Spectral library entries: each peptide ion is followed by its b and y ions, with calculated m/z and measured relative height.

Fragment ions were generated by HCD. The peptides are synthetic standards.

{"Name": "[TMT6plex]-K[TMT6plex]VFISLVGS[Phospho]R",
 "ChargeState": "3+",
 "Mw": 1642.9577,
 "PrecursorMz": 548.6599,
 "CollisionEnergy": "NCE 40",
 "mass_to_charge": [175.1190, 294.2177, 343.7519, 417.2861, 473.8281, 517.3442, 573.8862, 587.4281, 623.4204, 651.9311, 833.5649, 1033.6810],
 "ab": [24, 34, 39, 81, 35, 100, 47, 4, 21, 4, 4, 2],
 "ion": ["y1", "b1(2+)", "b2(2+)", "b3(2+)", "b4(2+)", "b5(2+)", "b6(2+)", "b1", "b7(2+)", "b8(2+)", "b3", "b5"]}

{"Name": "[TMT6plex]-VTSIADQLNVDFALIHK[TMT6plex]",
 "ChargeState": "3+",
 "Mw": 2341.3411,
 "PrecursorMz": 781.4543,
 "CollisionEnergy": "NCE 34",
 "mass_to_charge": [257.1710, 313.7130, 329.2386, 370.2550, 376.2757, 479.3078, 513.3347, 517.3184, 626.4187, 630.4024, 701.4395, 739.5027, 810.5399, 816.4664, 944.5250, 957.6083, 1057.6091, 1072.6353, 1171.6520, 1270.7205],
 "ab": [31, 10, 8, 10, 44, 12, 100, 12, 44, 31, 27, 25, 17, 31, 56, 7, 25, 21, 25, 8],
 "ion": ["y2(2+)", "y3(2+)", "b1", "y4(2+)", "y1", "y6(2+)", "y2", "b3", "y3", "b4", "b5", "y4", "y5", "b6", "b7", "y6", "b8", "y7", "b9", "b10"]}

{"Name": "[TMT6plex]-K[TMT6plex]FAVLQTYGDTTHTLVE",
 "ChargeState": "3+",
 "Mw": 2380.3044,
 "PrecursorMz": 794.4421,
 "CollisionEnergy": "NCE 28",
 "mass_to_charge": [148.0604, 247.1288, 294.2177, 367.7519, 403.2704, 452.8047, 461.2606, 509.3467, 573.3760, 598.3195, 623.8998, 705.4315, 733.9422, 791.4557, 800.4149, 841.9796, 892.5034, 904.6021, 961.0328, 972.4633, 1017.6861, 1068.0988, 1135.5266, 1236.5742],
 "ab": [11, 33, 6, 11, 44, 83, 11, 94, 94, 28, 89, 39, 17, 100, 11, 33, 78, 11, 17, 17, 6, 6, 11, 17],
 "ion": ["y1", "y2", "b1(2+)", "b2(2+)", "b3(2+)", "b4(2+)", "y4", "b5(2+)", "b6(2+)", "y5", "b7(2+)", "b8(2+)", "b9(2+)", "b10(2+)", "y7", "b11(2+)", "b12(2+)", "b4", "b13(2+)", "y9", "b5", "b15(2+)", "y10", "y11"]}

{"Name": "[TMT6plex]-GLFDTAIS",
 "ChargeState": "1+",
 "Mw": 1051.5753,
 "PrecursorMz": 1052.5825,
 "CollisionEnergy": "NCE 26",
 "mass_to_charge": [287.1917, 400.2757, 547.3442, 662.3711, 763.4188, 834.4559, 947.5400],
 "ab": [3, 11, 12, 68, 30, 79, 100],
 "ion": ["b1", "b2", "b3", "b4", "b5", "b6", "b7"]}